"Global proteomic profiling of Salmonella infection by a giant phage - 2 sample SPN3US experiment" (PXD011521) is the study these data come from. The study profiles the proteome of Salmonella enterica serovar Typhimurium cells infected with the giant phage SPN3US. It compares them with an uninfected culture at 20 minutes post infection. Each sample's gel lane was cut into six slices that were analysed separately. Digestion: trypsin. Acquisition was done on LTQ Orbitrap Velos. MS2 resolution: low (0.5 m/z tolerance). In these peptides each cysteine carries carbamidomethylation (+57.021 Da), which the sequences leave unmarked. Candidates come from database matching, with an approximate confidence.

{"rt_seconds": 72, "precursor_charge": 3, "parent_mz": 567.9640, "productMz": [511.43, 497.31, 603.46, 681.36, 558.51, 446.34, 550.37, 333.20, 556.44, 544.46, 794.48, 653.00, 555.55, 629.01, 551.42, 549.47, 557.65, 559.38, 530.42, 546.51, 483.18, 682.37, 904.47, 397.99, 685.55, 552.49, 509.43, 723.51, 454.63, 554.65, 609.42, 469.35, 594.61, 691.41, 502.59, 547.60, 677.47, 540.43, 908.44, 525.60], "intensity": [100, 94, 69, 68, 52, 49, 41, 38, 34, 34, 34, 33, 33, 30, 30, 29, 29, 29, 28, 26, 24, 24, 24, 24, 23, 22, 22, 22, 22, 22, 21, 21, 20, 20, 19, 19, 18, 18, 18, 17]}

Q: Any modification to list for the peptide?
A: Yes, it carries cyclisation to pyroglutamate on the N-terminus.

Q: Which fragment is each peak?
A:
333.20	y3
446.34	y4
609.42	y5
723.51	y6
511.43	y9++
603.46	y11++
653.00	y12++
497.31	b5
681.36	b7
629.01	b12++
685.55	b13++
397.99	b8++ or y7++
454.63	y8++ or b9++
794.48	y7 or b8
908.44	y8 or b9
682.37	b7 iso1

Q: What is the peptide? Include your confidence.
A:
  (pyro)-QASQVAILNANYIASR [99%]

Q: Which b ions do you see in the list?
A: b5, b7, b12 and b13.

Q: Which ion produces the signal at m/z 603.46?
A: m/z 603.46 is identified as y11++, representing the last 11 residues (AILNANYIASR), charge 2+.

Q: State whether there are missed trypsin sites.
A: No missed cleavages.

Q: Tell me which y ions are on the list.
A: y3, y4, y5, y6, y9, y11 and y12.